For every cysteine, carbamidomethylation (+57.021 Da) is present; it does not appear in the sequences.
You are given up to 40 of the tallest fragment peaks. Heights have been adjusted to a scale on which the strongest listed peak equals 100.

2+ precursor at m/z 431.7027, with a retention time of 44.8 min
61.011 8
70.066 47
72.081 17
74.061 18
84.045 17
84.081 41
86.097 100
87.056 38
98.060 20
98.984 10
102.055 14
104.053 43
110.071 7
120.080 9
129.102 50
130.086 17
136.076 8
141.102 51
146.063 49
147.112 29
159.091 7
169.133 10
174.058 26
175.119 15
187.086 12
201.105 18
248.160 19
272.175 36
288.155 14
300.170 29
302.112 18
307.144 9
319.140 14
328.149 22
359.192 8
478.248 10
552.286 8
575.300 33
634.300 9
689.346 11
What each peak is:
mz,ion
129.102,y1-18
146.063,a1
70.066,Imm-P
104.053,Imm-M
84.081,Imm-K-17
87.056,Imm-N
575.300,y5
147.112,y1
174.058,b1
328.149,internal-PTE
248.160,y2
74.061,Imm-T
84.045,Imm-E-18
130.086,y1-17
288.155,y5^2
102.055,Imm-E
689.346,y6
478.248,y4
359.192,y3-18
Possible sequences:
#1 (ac)-MNPTETK | 99%
PTMs: acetylation on the N-terminus | Formula: C35H59N9O14S | Calculated mass: 861.3902 Da | Cleavages seen: 5 of 6 | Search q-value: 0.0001 | Observed mass: 861.391 Da | Stretches of unproven order: T4-E5

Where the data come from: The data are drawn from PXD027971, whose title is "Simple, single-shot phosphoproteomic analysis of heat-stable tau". The study's record names Macaca mulatta and Rattus norvegicus. The protease used was trypsin. Note that the instrument was Q Exactive.